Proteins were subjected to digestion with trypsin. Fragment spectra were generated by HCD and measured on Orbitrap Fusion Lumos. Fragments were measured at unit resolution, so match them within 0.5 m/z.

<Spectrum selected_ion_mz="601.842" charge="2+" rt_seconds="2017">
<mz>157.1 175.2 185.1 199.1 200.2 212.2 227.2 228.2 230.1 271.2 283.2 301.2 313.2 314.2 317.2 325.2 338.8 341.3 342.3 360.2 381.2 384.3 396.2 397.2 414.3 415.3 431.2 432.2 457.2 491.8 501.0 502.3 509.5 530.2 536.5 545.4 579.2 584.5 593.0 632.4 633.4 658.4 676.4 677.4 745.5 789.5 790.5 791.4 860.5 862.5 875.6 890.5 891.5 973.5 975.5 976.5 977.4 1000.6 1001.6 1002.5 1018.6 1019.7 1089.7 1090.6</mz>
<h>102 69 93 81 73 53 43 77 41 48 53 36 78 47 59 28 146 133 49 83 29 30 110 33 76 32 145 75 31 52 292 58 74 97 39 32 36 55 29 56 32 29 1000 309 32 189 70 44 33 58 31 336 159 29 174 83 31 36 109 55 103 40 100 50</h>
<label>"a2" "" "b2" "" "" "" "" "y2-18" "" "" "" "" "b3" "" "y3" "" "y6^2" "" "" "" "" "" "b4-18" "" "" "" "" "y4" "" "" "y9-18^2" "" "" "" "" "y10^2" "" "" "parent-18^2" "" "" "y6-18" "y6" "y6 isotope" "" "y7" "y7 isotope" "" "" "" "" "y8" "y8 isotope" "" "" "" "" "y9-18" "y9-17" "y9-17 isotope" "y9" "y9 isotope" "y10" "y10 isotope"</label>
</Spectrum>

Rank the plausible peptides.
1) IAQTIPFDAVK: firm